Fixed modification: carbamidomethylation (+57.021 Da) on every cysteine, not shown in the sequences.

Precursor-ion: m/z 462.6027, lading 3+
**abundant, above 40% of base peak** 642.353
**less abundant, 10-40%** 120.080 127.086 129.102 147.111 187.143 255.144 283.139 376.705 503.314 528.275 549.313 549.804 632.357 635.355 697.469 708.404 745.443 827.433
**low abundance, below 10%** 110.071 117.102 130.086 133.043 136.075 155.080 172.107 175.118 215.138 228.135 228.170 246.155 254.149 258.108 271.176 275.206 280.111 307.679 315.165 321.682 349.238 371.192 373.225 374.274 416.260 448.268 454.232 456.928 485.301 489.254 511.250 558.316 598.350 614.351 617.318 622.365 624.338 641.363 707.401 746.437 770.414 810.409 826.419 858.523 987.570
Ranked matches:
* (+43.01)-VKQELLEEVKK - 0.80
* VK(+43.01)QELLEEVKK - 0.05
Organism: Homo sapiens
Fragment ions for the first candidate:
mz,ion
127.086,b2-H2O++
129.102,y1-H2O
130.086,y1-NH3
147.111,y1
254.149,b2-NH3
271.176,b2
275.206,y2
307.679,y5-H2O++
371.192,QEL internal
373.225,y6++
374.274,y3
456.928,p-NH3+++
485.301,y4-H2O
503.314,y4
511.250,b4-NH3
528.275,b4
549.313,y9-H2O++
549.804,y9-NH3++
558.316,y9++
614.351,y5-H2O
622.365,y10++
624.338,b5-NH3
632.357,y5
641.363,b5
745.443,y6
858.523,y7
987.570,y8

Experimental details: The origin of the sample is Homo sapiens. Sample details: material: colon biopsy tissue; clinical group: severe ulcerative colitis; treatment: none (no infliximab history). Enzymatic digestion was performed using trypsin. How were the spectra acquired? On Orbitrap Exploris 480, using HCD.